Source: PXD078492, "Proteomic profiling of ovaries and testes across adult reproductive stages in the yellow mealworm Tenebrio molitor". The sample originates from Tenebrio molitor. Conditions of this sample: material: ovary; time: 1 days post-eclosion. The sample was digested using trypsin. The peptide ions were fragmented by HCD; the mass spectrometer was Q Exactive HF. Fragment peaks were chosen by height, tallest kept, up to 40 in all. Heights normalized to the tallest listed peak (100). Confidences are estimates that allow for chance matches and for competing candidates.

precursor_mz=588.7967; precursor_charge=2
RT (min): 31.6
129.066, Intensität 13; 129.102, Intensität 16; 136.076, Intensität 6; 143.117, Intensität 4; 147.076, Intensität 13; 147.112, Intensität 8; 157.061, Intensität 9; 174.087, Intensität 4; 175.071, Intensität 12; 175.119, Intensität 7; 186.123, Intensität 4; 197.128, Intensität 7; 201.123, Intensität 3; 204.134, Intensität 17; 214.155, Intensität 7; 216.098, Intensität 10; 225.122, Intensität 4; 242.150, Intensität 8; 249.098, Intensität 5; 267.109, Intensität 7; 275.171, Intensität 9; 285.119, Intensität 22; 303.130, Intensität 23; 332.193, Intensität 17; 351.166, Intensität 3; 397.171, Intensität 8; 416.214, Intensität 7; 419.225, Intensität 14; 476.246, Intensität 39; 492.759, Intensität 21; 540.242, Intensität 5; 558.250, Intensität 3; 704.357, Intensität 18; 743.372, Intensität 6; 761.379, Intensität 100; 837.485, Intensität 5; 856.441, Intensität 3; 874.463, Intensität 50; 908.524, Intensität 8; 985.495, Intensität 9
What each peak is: y1 +K = 147.112 | y2 +G = 204.134 | y3 +A = 275.171 | y4 +G = 332.193 | y5 +S = 419.225 | y6 +G = 476.246 | y8 +DL = 704.357 | y9 +G = 761.379 | y10 +L = 874.463 | b2 +SS = 175.071 | b3 +Q = 303.130 | b4 +L = 416.214 | y1-H2O = 129.102 | y2-H2O = 186.123 | y9-H2O = 743.372 | y11-NH3 = 985.495 | y11-H2O++ = 492.759 | b2-H2O = 157.061 | b3-H2O = 285.119 | a2 = 147.076 | internal GA = 129.066 | internal QL-CO = 214.155 | internal SQ = 216.098 | internal QL = 242.150
Interpretation: SSQLGDLGSGAGK, 0.99
Elemental formula: C47H81N15O20
Calculated monoisotopic mass: 1175.5782 Da
Matched intensity: 85%
Backbone bonds with an ion: 10 of 12
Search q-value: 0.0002
Organism: Tenebrio molitor
Precursor neutral mass: 1175.579 Da
Residues the ladder does not order: D6-L7